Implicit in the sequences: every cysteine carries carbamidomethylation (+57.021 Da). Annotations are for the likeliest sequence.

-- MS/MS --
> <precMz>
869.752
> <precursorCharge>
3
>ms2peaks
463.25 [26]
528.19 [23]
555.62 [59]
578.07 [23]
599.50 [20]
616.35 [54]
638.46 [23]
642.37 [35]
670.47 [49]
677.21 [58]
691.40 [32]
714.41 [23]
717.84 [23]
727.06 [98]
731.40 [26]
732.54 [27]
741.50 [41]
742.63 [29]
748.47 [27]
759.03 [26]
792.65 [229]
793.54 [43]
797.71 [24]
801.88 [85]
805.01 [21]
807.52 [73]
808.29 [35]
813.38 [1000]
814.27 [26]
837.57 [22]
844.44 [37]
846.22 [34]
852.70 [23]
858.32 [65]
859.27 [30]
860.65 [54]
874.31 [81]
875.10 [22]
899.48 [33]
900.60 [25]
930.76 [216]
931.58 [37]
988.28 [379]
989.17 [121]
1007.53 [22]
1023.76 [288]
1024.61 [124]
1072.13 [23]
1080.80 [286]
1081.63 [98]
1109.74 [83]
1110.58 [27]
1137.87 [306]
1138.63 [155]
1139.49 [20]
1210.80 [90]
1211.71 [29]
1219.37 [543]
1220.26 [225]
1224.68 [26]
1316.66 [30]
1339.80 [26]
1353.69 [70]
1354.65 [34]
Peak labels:
mz,ion
642.37,y6
899.48,y9 +SAV
1109.74,y11 +PL
1224.68,y12 +D
1339.80,y13 +D
670.47,y13^2+
727.06,y14^2+ +L
792.65,y15^2+ +M
874.31,y16^2+ +Y
930.76,y17^2+ +I
988.28,y18^2+ +D
1023.76,y19^2+ +A
1080.80,y20^2+ +N
1137.87,y21^2+ +N
1219.37,y22^2+ +Y
813.38,y22^3+
748.47,b7
616.35,b6-NH3
844.44,b8-NH3
1007.53,b9-NH3
1110.58,y11 isotope
Sequence: AVYNNADIYMLDDPLSAVDSHVGK
ID confidence: 99%
Other candidates: none
Mods: none; Monoisotopic mass: 2606.2323 Da; Share of listed intensity explained: 65%; Bond coverage: 14 of 23; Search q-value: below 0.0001; Observed mass: 2606.234 Da; Order not fixed by the main ion series: A1-V2, P14-L15, S16-V18, D19-K24

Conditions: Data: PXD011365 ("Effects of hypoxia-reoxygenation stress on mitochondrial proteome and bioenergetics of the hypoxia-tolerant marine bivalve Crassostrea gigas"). Organism of origin: Magallana gigas. Conditions of this sample: material: gill mitochondria; extract: phosphoprotein-enriched mitochondrial proteins. The digesting enzyme was trypsin. Fragment tolerance: 0.5 m/z.